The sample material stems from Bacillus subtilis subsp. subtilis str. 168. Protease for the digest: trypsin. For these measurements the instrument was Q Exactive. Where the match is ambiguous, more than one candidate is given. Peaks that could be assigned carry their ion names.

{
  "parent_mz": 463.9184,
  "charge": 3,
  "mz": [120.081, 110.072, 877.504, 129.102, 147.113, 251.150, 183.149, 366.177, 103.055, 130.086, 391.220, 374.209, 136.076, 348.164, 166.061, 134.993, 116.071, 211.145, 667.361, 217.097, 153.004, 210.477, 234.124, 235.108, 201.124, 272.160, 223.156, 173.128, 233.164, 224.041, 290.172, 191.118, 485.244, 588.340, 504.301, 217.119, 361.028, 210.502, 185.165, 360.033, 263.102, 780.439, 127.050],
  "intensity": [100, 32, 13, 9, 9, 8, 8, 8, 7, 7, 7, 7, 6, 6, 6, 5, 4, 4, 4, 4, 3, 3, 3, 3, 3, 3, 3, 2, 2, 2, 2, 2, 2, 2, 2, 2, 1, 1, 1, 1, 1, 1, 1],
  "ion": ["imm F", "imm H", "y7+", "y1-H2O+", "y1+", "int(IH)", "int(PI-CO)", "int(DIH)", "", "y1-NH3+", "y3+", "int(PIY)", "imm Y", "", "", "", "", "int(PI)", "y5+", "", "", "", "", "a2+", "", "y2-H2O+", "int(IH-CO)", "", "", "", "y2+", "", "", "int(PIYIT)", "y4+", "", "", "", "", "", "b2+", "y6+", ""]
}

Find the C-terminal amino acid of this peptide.
Lysine, i.e. K.

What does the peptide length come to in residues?
11 residues long.

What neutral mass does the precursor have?
1388.733 Da, found by subtracting 1.00728 from the m/z and multiplying the difference by 3.

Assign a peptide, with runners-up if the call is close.
FDIHPIYITE(me)K (0.90)

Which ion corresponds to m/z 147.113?
At m/z 147.113: y1+, corresponding to the last residue (K), charge 1+.

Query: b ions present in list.
b2.

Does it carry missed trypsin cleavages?
None.